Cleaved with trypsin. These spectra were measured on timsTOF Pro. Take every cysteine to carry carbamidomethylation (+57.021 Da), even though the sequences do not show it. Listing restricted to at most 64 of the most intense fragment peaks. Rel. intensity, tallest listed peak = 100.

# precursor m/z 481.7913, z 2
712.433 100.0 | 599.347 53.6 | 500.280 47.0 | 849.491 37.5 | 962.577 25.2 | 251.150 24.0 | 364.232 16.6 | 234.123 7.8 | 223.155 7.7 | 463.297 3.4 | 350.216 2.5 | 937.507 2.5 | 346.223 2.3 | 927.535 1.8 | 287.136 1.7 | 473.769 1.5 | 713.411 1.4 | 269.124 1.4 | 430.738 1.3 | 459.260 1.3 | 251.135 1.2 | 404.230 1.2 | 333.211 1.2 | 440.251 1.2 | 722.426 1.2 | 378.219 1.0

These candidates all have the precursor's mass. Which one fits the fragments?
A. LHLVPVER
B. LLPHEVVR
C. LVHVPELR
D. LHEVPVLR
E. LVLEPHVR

(A)

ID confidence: 0.99
Fragment ions: a2 (223.16); b2 (251.15); y2-NH3 (287.14); b3-H2O (346.22); int(HLV) (350.22); b3 (364.23); b4 (463.30); y4 (500.28); y5 (599.35); y6 (712.43); y7 (849.49); parent (962.58)